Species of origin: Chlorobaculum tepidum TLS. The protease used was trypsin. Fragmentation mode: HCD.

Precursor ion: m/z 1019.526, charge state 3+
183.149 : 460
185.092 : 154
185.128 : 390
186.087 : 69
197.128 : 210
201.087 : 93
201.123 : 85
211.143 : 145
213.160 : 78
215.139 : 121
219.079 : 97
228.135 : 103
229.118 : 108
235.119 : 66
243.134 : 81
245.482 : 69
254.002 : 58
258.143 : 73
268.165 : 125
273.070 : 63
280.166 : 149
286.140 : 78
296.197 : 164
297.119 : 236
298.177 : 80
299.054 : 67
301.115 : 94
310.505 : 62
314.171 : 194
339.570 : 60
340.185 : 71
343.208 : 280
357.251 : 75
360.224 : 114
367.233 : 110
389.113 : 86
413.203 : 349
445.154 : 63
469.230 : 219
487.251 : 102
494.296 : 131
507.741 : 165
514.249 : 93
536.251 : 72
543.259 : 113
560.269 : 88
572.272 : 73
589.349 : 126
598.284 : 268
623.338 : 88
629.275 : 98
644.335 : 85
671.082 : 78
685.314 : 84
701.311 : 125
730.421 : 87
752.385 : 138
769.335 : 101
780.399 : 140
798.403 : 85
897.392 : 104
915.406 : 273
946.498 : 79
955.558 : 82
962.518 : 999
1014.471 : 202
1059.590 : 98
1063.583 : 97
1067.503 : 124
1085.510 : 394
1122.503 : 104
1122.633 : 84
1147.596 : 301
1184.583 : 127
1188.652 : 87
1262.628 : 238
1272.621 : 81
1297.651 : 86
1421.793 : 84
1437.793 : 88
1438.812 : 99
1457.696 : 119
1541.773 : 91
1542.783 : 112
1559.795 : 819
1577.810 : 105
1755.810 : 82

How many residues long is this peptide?
Its length is 29 residues.

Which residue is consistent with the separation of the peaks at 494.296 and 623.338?
The residue mass of glutamate (E) is 129.043, which matches the gap of 129.042.

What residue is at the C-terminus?
That is lysine (K).

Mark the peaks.
| m/z | ion |
|---|---|
| 962.518 | y8 |
| 1559.795 | y14 |
| 183.149 | int. PI-CO |
| 1085.510 | b11 |
| 185.128 | b2 |
| 413.203 | int. PSLD |
| 1147.596 | y10 |
| 915.406 | b9 |
| 598.284 | int. PSLDGQ |
| 1262.628 | y11 |
| 469.230 | int. PIEE |
| 197.128 | int. VP |
| 1014.471 | b10 |
| 314.171 | b3 |
| 185.092 | int. PS |
| 280.166 | int. TVP-H2O |
| 211.143 | int. PI |
| 780.399 | y14++ |
| 752.385 | y6 |
| 494.296 | y4 |
| 1184.583 | b12 |
| 1067.503 | b11-H2O |
| 215.139 | int. LT |
| 1542.783 | y14-NH3 |
| 229.118 | int. LD |
| 1577.810 | b16-NH3 |
| 897.392 | b9-H2O |
| 228.135 | int. QV |
| 769.335 | b8-H2O |
| 629.275 | b6 |
| 301.115 | int. DGQ |
| 201.087 | int. EA |
| 514.249 | b5 |
| 1541.773 | y14-H2O |
| 623.338 | y5 |
| 1297.651 | b13 |
| 201.123 | int. TV |
| 243.134 | int. LE |
| 298.177 | int. TVP |
| 213.160 | int. VL |
| 286.140 | int. LDG |
| 340.185 | int. PIE |
| 186.087 | int. GQ |
| 445.154 | int. EAED |

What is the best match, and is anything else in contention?
1) ALEAEDGTQVAVLTVPSLDGQPIEEFSIK: very high, 99%

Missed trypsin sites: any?
No missed sites.

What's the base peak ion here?
m/z 962.518 is y8: the last 8 residues (PIEEFSIK), charge 1+.

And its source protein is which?
TPM domain-containing protein (CT1790, Q8KBJ7), residues 77 to 105.